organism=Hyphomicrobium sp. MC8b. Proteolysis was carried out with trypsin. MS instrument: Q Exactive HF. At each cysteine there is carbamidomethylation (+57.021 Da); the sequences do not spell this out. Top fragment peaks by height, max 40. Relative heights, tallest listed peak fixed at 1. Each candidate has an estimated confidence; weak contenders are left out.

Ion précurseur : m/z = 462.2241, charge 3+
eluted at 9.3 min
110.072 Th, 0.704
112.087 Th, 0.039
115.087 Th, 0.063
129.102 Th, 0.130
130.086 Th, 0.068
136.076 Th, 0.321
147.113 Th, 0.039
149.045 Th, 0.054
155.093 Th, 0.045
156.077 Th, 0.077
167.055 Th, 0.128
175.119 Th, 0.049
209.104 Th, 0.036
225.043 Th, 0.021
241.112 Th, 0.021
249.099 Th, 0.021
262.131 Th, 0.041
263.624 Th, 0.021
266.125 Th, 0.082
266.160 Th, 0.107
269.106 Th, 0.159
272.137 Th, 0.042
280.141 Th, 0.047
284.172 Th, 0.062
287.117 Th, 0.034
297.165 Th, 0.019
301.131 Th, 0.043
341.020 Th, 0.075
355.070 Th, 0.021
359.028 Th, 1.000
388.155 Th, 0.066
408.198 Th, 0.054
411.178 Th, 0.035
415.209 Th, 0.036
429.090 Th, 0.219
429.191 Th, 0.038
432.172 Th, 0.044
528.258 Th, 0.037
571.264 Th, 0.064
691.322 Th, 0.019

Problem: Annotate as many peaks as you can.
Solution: 147.11 y1 +K | 284.17 y2 +H | 415.21 y3 +M | 280.14 b3 +AAH | 408.20 b4 +Q | 571.26 b5 +Y | 129.10 y1-H2O | 130.09 y1-NH3 | 266.16 y2-H2O | 262.13 b3-H2O | 115.09 a2 | 429.19 HQY internal | 432.17 YHM internal | 528.26 HQYV internal | 110.07 immonium H | 136.08 immonium Y

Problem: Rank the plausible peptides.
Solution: AAHQYVYHMHK 0.99

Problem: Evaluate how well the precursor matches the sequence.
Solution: Calculated m/z 462.2242 implies an error of -0.1 ppm.

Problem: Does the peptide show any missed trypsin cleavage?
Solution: No.

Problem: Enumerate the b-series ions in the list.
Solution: b3, b4 and b5.